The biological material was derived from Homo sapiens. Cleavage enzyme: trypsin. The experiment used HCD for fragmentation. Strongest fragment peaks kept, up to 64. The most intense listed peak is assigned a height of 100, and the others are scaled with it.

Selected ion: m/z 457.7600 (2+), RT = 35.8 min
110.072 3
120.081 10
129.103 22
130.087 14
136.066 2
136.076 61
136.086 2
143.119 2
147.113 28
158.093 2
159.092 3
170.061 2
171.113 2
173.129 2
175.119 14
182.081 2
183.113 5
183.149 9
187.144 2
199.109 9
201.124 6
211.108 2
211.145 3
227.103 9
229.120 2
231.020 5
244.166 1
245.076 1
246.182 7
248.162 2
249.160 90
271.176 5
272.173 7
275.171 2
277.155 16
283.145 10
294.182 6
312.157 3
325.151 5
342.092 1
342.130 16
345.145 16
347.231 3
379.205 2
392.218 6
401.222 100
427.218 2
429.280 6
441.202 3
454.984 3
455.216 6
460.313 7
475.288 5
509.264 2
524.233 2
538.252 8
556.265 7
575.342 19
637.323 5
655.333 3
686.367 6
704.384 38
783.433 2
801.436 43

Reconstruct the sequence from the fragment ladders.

Given a precursor m/z of 457.7600 and a charge of 2+, the neutral mass equals 913.505 Da.

Series: y; read from: C-terminus; start: water plus a proton (19.018):
y1 147.113: +128.095 = K
y2 246.182: +99.069 = V
y3 347.231: +101.049 = T
y4 460.313: +113.082 = L/I
y5 575.342: +115.029 = D
y6 704.384: +129.042 = E
y7 801.436: +97.052 = P
Intact peptide (MH+) less the final y ion: 113.08 = L/I

Stepping through the b ions from the N-terminus, beginning from a proton (1.007):
b2 211.145: +210.138 = a gap that may be L/I + P (this step gives no order)
b4 455.216: +244.071 = a gap that may be D + E, or M(+15.99) + P (this step gives no order)

The spectrum is assigned to LPEDLTVK, calculated mass 913.512 Da. The mass differences alone cannot distinguish L from I.

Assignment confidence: 90%
Fragment assignments: y1-H2O at 129.103, y1-NH3 at 130.087, y1 at 147.113, internal-TV-CO at 173.129, internal-TV-H2O at 183.113, a2 at 183.149, internal-PE-CO at 199.109, internal-TV at 201.124, b2 at 211.145, internal-PE at 227.103, internal-DL at 229.120, internal-ED at 245.076, y2 at 246.182, internal-PED at 342.130, y3 at 347.231, y7-H2O 2+ at 392.218, y7 2+ at 401.222, a4 at 427.218, b4 at 455.216, y4 at 460.313, internal-PEDLT at 556.265, y5 at 575.342, internal-PEDLTV at 655.333, y6-H2O at 686.367, y6 at 704.384, y7-H2O at 783.433, y7 at 801.436